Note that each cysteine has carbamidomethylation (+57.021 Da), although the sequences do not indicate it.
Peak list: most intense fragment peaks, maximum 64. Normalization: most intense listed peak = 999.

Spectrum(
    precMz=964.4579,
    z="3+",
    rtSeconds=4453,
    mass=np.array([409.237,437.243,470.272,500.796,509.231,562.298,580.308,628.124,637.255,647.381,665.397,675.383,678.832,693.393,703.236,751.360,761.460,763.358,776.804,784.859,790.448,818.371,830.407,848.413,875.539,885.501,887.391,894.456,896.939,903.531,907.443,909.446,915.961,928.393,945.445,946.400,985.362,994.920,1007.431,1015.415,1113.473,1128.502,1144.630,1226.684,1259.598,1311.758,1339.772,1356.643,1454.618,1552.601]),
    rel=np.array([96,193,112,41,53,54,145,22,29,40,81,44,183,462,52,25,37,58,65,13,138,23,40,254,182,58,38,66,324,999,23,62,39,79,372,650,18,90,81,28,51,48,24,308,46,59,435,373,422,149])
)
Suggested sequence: HLLTDLPLPPELPGGDLS(ph)PPDS(ph)PEPK
Match probability: 0.90
Lower-ranked matches: none
Chemical formula: C124H197N29O46P2; Bond coverage: 9 of 25; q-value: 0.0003; Observed mass: 2890.352 Da
Peak annotations: [(903.53, "b8"), (946.40, "y8"), (693.39, "b6"), (1339.77, "b12"), (1454.62, "y14-98"), (1226.68, "b11"), (848.41, "y8-98"), (437.24, "int. LPPE"), (875.54, "a8"), (1552.60, "y14"), (580.31, "b5"), (790.45, "b7"), (994.92, "y18^2+"), (665.40, "a6"), (928.39, "y8-18"), (776.80, "y14^2+"), (562.30, "b5-18"), (703.24, "int. PPDS(ph)PE"), (1128.50, "y10-98"), (675.38, "b6-18"), (500.80, "b9^2+"), (647.38, "int. PLPPEL"), (637.26, "y5"), (1015.42, "y9-98"), (751.36, "y7-98")]

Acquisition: Taxon: Homo sapiens. The sample: strain: P31/FUJ; material: acute myeloid leukaemia cell line cells; health: acute myeloid leukaemia; extract: phosphopeptide enrichment (TiO2). The peptides come from proteins digested with trypsin. Mass spectrometer used: Q Exactive.